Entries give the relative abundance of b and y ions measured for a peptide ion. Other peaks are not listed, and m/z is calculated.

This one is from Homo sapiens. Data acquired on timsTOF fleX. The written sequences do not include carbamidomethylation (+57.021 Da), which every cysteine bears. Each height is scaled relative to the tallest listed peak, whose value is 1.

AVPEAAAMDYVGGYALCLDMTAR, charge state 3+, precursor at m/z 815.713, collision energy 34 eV
478.244,0.678 "y4";
490.239,0.904 "y8++";
539.282,0.400 "b6";
593.271,1.000 "y5";
706.355,0.078 "y6";
741.360,0.374 "b8";
866.386,0.522 "y7";
979.470,0.522 "y8";
1050.507,0.304 "y9";
1138.013,0.400 "y21++";
1232.562,0.270 "b13";
1327.613,0.400 "y12";
1466.662,0.078 "b15"

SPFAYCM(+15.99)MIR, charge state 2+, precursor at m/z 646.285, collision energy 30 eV
403.198,0.737 "b4";
566.279,1.000 "y4";
726.310,0.860 "y5";
889.373,0.404 "y6";
960.410,0.438 "y7";
1107.478,0.649 "y8"

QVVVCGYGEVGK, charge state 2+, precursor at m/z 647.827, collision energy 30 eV
432.245,0.653 "y4";
489.267,0.819 "y5";
652.330,1.000 "y6";
709.352,0.931 "y7";
869.382,0.833 "y8";
968.451,0.306 "y9";
992.451,0.903 "b9";
1067.519,0.153 "y10"

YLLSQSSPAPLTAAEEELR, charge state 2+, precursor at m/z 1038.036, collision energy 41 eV
417.246,0.716 "y3";
477.271,0.688 "b4";
546.288,0.615 "y4";
605.329,0.275 "b5";
675.331,0.330 "y5";
692.361,0.449 "b6";
746.368,0.376 "y6";
779.393,1.000 "b7";
817.405,0.596 "y7";
876.446,0.440 "b8";
918.453,0.404 "y8";
947.483,0.083 "b9";
1128.589,0.413 "y10";
1157.620,0.349 "b11";
1258.668,0.468 "b12";
1296.679,0.514 "y12"

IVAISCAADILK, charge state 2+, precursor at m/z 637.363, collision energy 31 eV
284.197,0.404 "b3";
397.281,0.550 "b4";
559.345,0.615 "y5";
630.382,0.504 "y6";
790.413,0.514 "y7";
877.445,1.000 "y8";
901.445,0.138 "b9";
990.529,0.560 "y9";
1061.566,0.917 "y10";
1160.634,0.395 "y11"